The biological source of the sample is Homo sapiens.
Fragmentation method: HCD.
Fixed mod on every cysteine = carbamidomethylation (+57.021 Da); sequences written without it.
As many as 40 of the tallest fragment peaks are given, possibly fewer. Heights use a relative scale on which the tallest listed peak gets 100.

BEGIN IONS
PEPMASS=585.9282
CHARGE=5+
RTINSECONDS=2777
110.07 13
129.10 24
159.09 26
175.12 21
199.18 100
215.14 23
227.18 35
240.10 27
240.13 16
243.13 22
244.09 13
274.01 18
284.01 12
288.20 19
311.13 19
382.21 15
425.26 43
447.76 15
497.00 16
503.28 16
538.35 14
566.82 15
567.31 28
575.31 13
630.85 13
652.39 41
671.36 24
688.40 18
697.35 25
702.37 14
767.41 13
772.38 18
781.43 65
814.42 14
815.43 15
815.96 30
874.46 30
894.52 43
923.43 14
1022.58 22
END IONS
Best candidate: ILEQAVYHNVKPAALQQQLENIHLR
Match confidence: 0.90
Not ruled out: none found
Modifications: none
Molecular formula: C131H213N39O37
Calculated monoisotopic mass: 2924.5985 Da
Precursor mass error: +2.1 ppm
Explained intensity: 66%
From protein: COMM domain-containing protein 10 (COMMD10, Q9Y6G5)
Residues: 78-102
Organism: Homo sapiens
Observed mass: 2924.605 Da
Order taken from the database: E3-K11, P12-Q17
Peak assignments:
| m/z | ion |
|---|---|
| 110.07 | Imm-H |
| 175.12 | y1 |
| 199.18 | a2 |
| 215.14 | int(LE-28) |
| 227.18 | b2 |
| 240.13 | int(PAA) |
| 243.13 | int(LE) |
| 244.09 | int(EN) |
| 288.20 | y2 |
| 382.21 | y6-18(2+) |
| 425.26 | y3 |
| 447.76 | y7(2+) |
| 503.28 | y8-17(2+) |
| 538.35 | y4 |
| 566.82 | y9-18(2+) |
| 567.31 | y9-17(2+) |
| 575.31 | b10-18(2+) |
| 630.85 | y10-18(2+) |
| 652.39 | y5 |
| 781.43 | y6 |
| 815.96 | y14(2+) |
| 894.52 | y7 |
| 1022.58 | y8 |